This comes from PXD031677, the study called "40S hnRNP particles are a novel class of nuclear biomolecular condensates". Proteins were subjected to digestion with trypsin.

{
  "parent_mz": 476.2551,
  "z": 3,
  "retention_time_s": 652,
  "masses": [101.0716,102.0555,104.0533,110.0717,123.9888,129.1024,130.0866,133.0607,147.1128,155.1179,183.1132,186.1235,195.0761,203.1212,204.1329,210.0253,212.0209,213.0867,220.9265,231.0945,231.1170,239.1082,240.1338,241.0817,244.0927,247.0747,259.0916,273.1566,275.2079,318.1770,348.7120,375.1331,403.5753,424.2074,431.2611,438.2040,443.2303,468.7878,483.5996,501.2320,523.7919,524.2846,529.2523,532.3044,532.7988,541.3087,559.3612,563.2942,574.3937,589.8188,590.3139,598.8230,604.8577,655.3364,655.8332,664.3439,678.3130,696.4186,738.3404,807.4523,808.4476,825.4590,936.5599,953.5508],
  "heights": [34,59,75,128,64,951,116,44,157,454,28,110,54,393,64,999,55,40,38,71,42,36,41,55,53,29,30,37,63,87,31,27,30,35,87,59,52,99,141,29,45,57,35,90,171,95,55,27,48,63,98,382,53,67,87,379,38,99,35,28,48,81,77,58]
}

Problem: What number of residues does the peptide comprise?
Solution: It has 12 residues.

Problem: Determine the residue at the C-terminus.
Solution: K, lysine.

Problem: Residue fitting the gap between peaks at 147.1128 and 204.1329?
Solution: Subtraction gives 57.0201, which matches the residue mass of glycine (G) (57.0215).

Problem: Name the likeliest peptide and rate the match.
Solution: VMDQKEHKLNGK - 99%

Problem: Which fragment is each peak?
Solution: 129.1024: y1-H2O, 203.1212: a2, 598.8230: y10^2, 664.3439: y11^2, 532.7988: y9-NH3^2, 147.1128: y1, 110.0717: imm H, 130.0866: y1-NH3, 186.1235: y2-H2O, 696.4186: y6, 590.3139: y10-NH3^2, 541.3087: y9^2, 532.3044: y9-H2O^2, 318.1770: y3, 431.2611: y4, 655.8332: y11-NH3^2, 825.4590: y7, 104.0533: imm M, 655.3364: y11-H2O^2, 204.1329: y2, 589.8188: y10-H2O^2, 102.0555: imm E, 953.5508: y8, 559.3612: y5, 244.0927: int DQ, 443.2303: y11^3, 231.1170: b2, 101.0716: imm Q, 348.7120: y6^2, 247.0747: int MD, 501.2320: int DQKE, 807.4523: y7-H2O, 375.1331: int MDQ